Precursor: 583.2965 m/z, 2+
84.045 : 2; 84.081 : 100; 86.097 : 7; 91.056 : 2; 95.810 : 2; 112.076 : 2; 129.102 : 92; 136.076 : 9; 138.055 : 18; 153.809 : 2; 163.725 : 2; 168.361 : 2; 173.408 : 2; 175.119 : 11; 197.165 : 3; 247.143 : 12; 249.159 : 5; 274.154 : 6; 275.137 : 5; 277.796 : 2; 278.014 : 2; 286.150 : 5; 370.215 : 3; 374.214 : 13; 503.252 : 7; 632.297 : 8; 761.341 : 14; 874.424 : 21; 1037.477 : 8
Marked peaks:
mz,ion
175.119,y(1)+
374.214,y(3)+
503.252,y(4)+
632.297,y(5)+
761.341,y(6)+
874.424,y(7)+
1037.477,y(8)+
286.150,y(2)-NH3+
274.154,b(2)-H2O+
275.137,b(2)-NH3+
84.045,E-H2O immonium
84.081,K-NH3 immonium
86.097,L/I immonium
136.076,Y immonium
Top hit: KYIEEEAQR
Confidence: 99%
Error: +0.8 ppm
Explained intensity: 59%
Bond coverage: 7 of 8
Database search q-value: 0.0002
From protein: Peptidase M20/M25/M40 family protein (BG04_2619, A0A0B6AJM8)
Position in protein: 157-165

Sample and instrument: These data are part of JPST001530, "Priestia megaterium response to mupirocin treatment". Source organism: Priestia megaterium NBRC 15308 = ATCC 14581. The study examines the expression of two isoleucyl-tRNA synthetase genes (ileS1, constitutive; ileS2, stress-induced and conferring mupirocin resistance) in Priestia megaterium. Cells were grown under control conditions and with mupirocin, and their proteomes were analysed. Experimental condition: strain: NBRC 15308 (ATCC 14581). Protease used: trypsin. Mass spectrometer: Q Exactive.